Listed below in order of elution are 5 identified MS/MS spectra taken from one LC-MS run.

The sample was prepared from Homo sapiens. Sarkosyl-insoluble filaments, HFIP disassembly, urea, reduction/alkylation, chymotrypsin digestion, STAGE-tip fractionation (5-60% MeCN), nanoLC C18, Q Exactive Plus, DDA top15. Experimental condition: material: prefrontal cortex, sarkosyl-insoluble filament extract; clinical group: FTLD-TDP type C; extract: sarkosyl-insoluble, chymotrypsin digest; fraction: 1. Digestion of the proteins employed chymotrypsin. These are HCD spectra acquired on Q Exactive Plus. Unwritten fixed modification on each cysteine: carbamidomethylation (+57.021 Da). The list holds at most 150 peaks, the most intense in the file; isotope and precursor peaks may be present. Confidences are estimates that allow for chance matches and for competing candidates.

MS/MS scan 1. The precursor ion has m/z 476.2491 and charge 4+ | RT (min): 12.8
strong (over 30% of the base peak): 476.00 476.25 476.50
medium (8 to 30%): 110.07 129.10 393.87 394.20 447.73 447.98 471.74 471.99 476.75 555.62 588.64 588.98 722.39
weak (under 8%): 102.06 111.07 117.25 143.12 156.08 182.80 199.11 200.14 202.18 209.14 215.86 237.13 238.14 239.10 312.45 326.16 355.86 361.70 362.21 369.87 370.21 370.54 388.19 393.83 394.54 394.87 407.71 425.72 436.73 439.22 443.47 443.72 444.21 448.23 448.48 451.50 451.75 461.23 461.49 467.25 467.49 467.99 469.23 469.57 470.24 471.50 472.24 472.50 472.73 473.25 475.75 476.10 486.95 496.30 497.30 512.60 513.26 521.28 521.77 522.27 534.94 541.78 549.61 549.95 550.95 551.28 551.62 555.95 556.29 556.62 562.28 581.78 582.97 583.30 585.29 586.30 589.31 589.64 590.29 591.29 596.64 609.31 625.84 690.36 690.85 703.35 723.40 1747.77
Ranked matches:
1. HVEREKERDPEHRAL with an M+1 precursor, confident, 99%
Marked peaks:
| m/z | ion |
|---|---|
| 476.25 | precursor^4 13C |
| 476.00 | precursor^4 |
| 476.50 | precursor^4 13C2 |
| 393.87 | b_9^3 |
| 110.07 | imm H |
| 588.98 | y_14^3 13C |
| 588.64 | y_14^3 |
| 476.75 | precursor^4 13C3 |
| 471.74 | precursor-NH3^4 |
| 722.39 | y_6 |
| 394.20 | b_9^3 13C |
| 471.99 | precursor-NH3^4 13C |
| 555.62 | y_13^3 |
| 589.31 | y_14^3 13C2 |
| 555.95 | y_13^3 13C |
| 472.24 | precursor-NH3^4 13C2 |
| 209.14 | a_2 |
| 496.30 | y_4 |
| 394.54 | b_9^3 13C2 |
| 723.40 | y_6 13C |
| 556.29 | y_13^3 13C2 |
| 361.70 | y_6^2 |
| 512.60 | y_12^3 |
| 237.13 | b_2 |
| 471.50 | precursor-H2O^4 |
| 472.50 | precursor-NH3^4 13C3 |
| 469.23 | b_11^3 |
| 589.64 | y_14^3 13C3 |
| 469.57 | b_11^3 13C |
| 394.87 | b_9^3 13C3 |
| 102.06 | imm E |
| 581.78 | b_9-NH3^2 |
| 625.84 | y_10^2 |
| 703.35 | b_11^2 |
| 590.29 | b_9^2 |
| 690.36 | y_11^2 |
| 556.62 | y_13^3 13C3 |
| 497.30 | y_4 13C |
| 326.16 | b_5^2 |
| 238.14 | b_2 13C |
| 111.07 | imm H 13C |

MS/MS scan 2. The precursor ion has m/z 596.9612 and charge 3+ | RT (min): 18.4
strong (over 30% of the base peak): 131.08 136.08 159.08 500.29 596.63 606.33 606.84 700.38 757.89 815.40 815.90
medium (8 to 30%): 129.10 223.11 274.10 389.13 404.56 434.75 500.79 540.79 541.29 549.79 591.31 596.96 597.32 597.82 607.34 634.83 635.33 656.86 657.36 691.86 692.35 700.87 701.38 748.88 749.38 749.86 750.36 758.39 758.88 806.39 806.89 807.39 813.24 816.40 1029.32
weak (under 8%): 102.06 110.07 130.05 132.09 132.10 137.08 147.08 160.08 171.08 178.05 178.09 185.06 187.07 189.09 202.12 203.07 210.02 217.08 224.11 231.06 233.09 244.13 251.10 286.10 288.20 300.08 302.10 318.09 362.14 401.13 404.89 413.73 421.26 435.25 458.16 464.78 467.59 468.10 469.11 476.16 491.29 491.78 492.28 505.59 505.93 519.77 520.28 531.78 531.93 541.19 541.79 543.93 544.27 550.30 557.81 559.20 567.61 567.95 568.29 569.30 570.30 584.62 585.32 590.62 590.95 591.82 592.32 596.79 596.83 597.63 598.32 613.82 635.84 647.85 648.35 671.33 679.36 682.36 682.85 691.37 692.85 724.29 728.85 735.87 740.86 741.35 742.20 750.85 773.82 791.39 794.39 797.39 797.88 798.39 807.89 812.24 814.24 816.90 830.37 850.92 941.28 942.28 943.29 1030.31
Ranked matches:
1. SADDSTPDASPGSRRRL with an M+1 precursor, confident, 99%
Marked peaks:
| m/z | ion |
|---|---|
| 606.33 | y_11^2 |
| 131.08 | a_2 |
| 159.08 | b_2 |
| 606.84 | y_11^2 13C |
| 815.40 | y_15^2 |
| 500.29 | y_9^2 |
| 596.63 | precursor^3 |
| 700.38 | y_13^2 |
| 757.89 | y_14^2 |
| 815.90 | y_15^2 13C |
| 596.96 | precursor^3 13C |
| 758.39 | y_14^2 13C |
| 700.87 | y_13^2 13C |
| 656.86 | y_12^2 |
| 806.89 | y_15-NH3^2 |
| 500.79 | y_9^2 13C |
| 274.10 | b_3 |
| 816.40 | y_15^2 13C2 |
| 607.34 | y_11^2 13C2 |
| 806.39 | y_15-H2O^2 |
| 389.13 | b_4 |
| 657.36 | y_12^2 13C |
| 749.38 | y_14-NH3^2 |
| 807.39 | y_15-NH3^2 13C |
| 701.38 | y_13^2 13C2 |
| 691.86 | y_13-NH3^2 |
| 748.88 | y_14-H2O^2 |
| 691.37 | y_13-H2O^2 |
| 543.93 | y_15^3 |
| 505.59 | y_14^3 |
| 648.35 | y_12-NH3^2 |
| 302.10 | ADD internal |
| 231.06 | DD internal |
| 491.78 | y_9-NH3^2 |
| 557.81 | y_10^2 |
| 567.61 | y_16^3 |
| 300.08 | DDS-H2O internal |
| 203.07 | DS internal |
| 807.89 | y_15-NH3^2 13C2 |
| 505.93 | y_14^3 13C |
| 559.20 | b_6-H2O |
| 421.26 | y_7^2 |
| 491.29 | y_9-H2O^2 |
| 187.07 | AD internal |
| 544.27 | y_15^3 13C |
| 318.09 | DDS internal |
| 567.95 | y_16^3 13C |
| 189.09 | ST internal |
| 132.09 | a_2 13C |
| 476.16 | b_5 |
| 464.78 | y_8^2 |
| 288.20 | y_2 |
| 816.90 | y_15^2 13C3 |
| 185.06 | DS-H2O internal |
| 132.10 | y_1 |
| 160.08 | b_2 13C |
| 647.85 | y_12-H2O^2 |
| 458.16 | b_5-H2O |
| 568.29 | y_16^3 13C2 |
| 171.08 | ST-H2O internal |
| 850.92 | y_16^2 |

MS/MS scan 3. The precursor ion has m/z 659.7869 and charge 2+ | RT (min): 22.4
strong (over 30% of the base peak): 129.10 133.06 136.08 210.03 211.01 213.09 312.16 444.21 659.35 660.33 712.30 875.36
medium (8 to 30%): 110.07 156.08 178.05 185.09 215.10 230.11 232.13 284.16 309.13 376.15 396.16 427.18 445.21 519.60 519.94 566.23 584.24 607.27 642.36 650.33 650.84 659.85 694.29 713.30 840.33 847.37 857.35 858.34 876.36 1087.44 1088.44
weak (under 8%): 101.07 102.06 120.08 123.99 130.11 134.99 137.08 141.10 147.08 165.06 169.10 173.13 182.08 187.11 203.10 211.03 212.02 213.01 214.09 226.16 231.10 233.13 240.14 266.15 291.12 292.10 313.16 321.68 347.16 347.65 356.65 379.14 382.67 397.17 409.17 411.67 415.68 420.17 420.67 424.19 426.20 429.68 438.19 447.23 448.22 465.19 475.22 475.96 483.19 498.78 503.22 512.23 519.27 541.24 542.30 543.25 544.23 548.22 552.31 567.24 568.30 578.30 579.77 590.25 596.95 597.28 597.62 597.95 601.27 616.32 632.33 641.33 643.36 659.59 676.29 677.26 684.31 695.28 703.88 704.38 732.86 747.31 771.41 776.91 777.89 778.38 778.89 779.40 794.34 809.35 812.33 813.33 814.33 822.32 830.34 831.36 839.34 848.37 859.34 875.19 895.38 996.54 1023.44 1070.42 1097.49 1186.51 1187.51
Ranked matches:
1. GNHSSTQYPDVN, confident, 99%
Marked peaks:
| m/z | ion |
|---|---|
| 213.09 | PD internal |
| 875.36 | b_8 |
| 444.21 | y_4 |
| 133.06 | y_1 |
| 312.16 | PDV internal |
| 712.30 | b_7 |
| 136.08 | imm Y |
| 232.13 | y_2 |
| 1087.44 | b_10 |
| 876.36 | b_8 13C |
| 427.18 | y_4-NH3 |
| 694.29 | b_7-H2O |
| 847.37 | a_8 |
| 858.34 | b_8-NH3 |
| 857.35 | b_8-H2O |
| 376.15 | YPD internal |
| 607.27 | y_5 |
| 396.16 | b_4 |
| 110.07 | imm H |
| 713.30 | b_7 13C |
| 1088.44 | b_10 13C |
| 230.11 | TQ internal |
| 215.10 | y_2-NH3 |
| 566.23 | b_6-H2O |
| 185.09 | PD-CO internal |
| 445.21 | y_4 13C |
| 309.13 | b_3 |
| 584.24 | b_6 |
| 101.07 | imm Q |
| 426.20 | y_4-H2O |
| 1186.51 | b_11 |
| 695.28 | b_7-NH3 |
| 438.19 | b_8^2 |
| 483.19 | b_5 |
| 291.12 | b_3-H2O |
| 214.09 | PD internal 13C |
| 465.19 | b_5-H2O |
| 544.23 | b_10^2 |
| 475.22 | YPDV internal |
| 859.34 | b_8-NH3 13C |
| 313.16 | PDV internal 13C |
| 684.31 | a_7 |
| 848.37 | a_8 13C |
| 356.65 | b_7^2 |
| 347.16 | y_3 |
| 233.13 | y_2 13C |
| 1070.42 | b_10-NH3 |
| 1187.51 | b_11 13C |
| 379.14 | b_4-NH3 |
| 292.10 | b_3-NH3 |
| 137.08 | imm Y 13C |
| 590.25 | y_5-NH3 |
| 347.65 | b_7-H2O^2 |
| 429.68 | b_8-NH3^2 |
| 397.17 | b_4 13C |

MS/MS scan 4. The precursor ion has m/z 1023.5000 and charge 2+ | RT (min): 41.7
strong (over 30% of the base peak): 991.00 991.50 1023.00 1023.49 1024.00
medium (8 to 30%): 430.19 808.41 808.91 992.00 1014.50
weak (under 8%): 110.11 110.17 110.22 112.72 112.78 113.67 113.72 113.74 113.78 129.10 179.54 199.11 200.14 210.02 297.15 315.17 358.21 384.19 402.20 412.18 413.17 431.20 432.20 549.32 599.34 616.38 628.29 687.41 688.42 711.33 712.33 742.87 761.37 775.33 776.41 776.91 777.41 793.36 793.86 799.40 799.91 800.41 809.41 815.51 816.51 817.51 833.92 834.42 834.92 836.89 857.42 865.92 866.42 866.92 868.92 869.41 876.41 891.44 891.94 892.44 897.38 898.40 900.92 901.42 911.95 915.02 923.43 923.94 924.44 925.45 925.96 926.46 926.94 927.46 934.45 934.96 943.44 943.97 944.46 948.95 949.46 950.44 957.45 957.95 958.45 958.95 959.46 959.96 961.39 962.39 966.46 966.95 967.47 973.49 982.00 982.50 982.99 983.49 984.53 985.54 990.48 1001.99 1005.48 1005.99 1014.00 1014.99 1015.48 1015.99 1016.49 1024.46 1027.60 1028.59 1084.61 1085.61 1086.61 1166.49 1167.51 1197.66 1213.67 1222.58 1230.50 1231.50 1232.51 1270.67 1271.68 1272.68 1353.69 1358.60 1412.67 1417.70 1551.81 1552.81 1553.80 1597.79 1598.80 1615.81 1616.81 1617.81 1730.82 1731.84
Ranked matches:
1. KADDPTM[Oxidation]GEGPDKARSQLL with an M+1 precursor, confident, 99%
Marked peaks:
| m/z | ion |
|---|---|
| 1023.00 | precursor^2 |
| 991.50 | precursor-CH4SO^2 13C |
| 991.00 | precursor-CH4SO^2 |
| 430.19 | b_4 |
| 992.00 | precursor-CH4SO^2 13C2 |
| 808.91 | y_15^2 13C |
| 808.41 | y_15^2 |
| 1014.50 | precursor-NH3^2 |
| 815.51 | y_7 |
| 1615.81 | y_15 |
| 1616.81 | y_15 13C |
| 1014.99 | precursor-NH3^2 13C |
| 776.41 | y_15-CH4SO^2 |
| 1014.00 | precursor-H2O^2 |
| 809.41 | y_15^2 13C2 |
| 1084.61 | y_10 |
| 866.42 | y_16^2 13C |
| 776.91 | y_15-CH4SO^2 13C |
| 865.92 | y_16^2 |
| 1551.81 | y_15-CH4SO |
| 431.20 | b_4 13C |
| 1552.81 | y_15-CH4SO 13C |
| 957.95 | b_18^2 13C |
| 816.51 | y_7 13C |
| 315.17 | b_3 |
| 1230.50 | b_12 |
| 1617.81 | y_15 13C2 |
| 1085.61 | y_10 13C |
| 957.45 | b_18^2 |
| 1270.67 | y_12 |
| 961.39 | b_9 |
| 866.92 | y_16^2 13C2 |
| 834.42 | y_16-CH4SO^2 13C |
| 687.41 | y_6 |
| 958.95 | b_18^2 13C3 |
| 958.45 | b_18^2 13C2 |
| 833.92 | y_16-CH4SO^2 |
| 1271.68 | y_12 13C |
| 923.43 | y_17^2 |
| 777.41 | y_15-CH4SO^2 13C2 |
| 1231.50 | b_12 13C |
| 1166.49 | b_12-CH4SO |
| 1027.60 | y_9 |
| 412.18 | b_4-H2O |
| 901.42 | b_17^2 13C |
| 1553.80 | y_15-CH4SO 13C2 |
| 402.20 | a_4 |
| 711.33 | b_7-CH4SO |
| 799.91 | y_15-H2O^2 13C |
| 891.44 | y_17-CH4SO^2 |
| 891.94 | y_17-CH4SO^2 13C |
| 616.38 | y_5 |
| 413.17 | b_4-NH3 |
| 900.92 | b_17^2 |
| 793.86 | b_15^2 13C |
| 962.39 | b_9 13C |
| 793.36 | b_15^2 |
| 799.40 | y_15-H2O^2 |
| 775.33 | b_7 |
| 628.29 | b_6 |
| 834.92 | y_16-CH4SO^2 13C2 |
| 688.42 | y_6 13C |
| 1417.70 | y_13 |
| 892.44 | y_17-CH4SO^2 13C2 |
| 297.15 | b_3-H2O |
| 1086.61 | y_10 13C2 |
| 1232.51 | b_12 13C2 |
| 817.51 | y_7 13C2 |
| 1272.68 | y_12 13C2 |
| 836.89 | b_16^2 |
| 950.44 | y_18-NH3^2 |
| 432.20 | b_4 13C2 |
| 1598.80 | y_15-H2O 13C |
| 1358.60 | b_13 |
| 200.14 | b_2 |
| 1730.82 | y_16 |
| 712.33 | b_7-CH4SO 13C |
| 1597.79 | y_15-H2O |
| 199.11 | PT internal |
| 800.41 | y_15-H2O^2 13C2 |

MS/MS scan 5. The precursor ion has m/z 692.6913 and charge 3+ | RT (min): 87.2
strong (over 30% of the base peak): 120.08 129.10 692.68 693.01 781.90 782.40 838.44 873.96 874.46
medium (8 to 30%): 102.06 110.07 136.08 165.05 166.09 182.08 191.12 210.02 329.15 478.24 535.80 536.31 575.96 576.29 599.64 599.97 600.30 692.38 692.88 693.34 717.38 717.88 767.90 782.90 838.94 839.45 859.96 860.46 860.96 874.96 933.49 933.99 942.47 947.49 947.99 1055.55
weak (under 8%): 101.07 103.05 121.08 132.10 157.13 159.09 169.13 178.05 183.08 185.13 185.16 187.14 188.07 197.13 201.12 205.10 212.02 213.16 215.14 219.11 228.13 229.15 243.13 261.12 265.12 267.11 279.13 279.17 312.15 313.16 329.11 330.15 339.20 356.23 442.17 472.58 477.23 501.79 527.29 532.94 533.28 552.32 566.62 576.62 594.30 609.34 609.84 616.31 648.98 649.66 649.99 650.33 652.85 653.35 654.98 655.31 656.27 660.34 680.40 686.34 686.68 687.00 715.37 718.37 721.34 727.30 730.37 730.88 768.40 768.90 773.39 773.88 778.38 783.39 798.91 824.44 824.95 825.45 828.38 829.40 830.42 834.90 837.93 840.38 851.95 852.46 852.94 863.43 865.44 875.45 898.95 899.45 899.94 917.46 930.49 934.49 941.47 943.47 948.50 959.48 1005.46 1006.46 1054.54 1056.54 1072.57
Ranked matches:
1. RYVNSRLITNSEEIAFY with an M+1 precursor, confident, 99%
Marked peaks:
| m/z | ion |
|---|---|
| 120.08 | imm F |
| 781.90 | b_13^2 |
| 873.96 | b_15^2 |
| 782.40 | b_13^2 13C |
| 874.46 | b_15^2 13C |
| 838.44 | b_14^2 |
| 182.08 | y_1 |
| 838.94 | b_14^2 13C |
| 874.96 | b_15^2 13C2 |
| 782.90 | b_13^2 13C2 |
| 329.15 | y_2 |
| 136.08 | imm Y |
| 717.38 | b_12^2 |
| 947.49 | b_16^2 |
| 839.45 | b_14^2 13C2 |
| 947.99 | b_16^2 13C |
| 717.88 | b_12^2 13C |
| 191.12 | AF-CO internal |
| 102.06 | imm E |
| 197.13 | IT-H2O internal |
| 219.11 | AF internal |
| 121.08 | imm F 13C |
| 609.34 | b_10^2 |
| 948.50 | b_16^2 13C2 |
| 533.28 | b_4 |
| 215.14 | IT internal |
| 652.85 | b_11^2 |
| 185.13 | IA internal |
| 865.44 | b_15-NH3^2 |
| 243.13 | EI internal |
| 330.15 | y_2 13C |
| 718.37 | b_12^2 13C2 |
| 187.14 | IT-CO internal |
| 501.79 | b_8^2 |
| 183.08 | y_1 13C |
| 552.32 | b_9^2 |
| 157.13 | IA-CO internal |
| 609.84 | b_10^2 13C |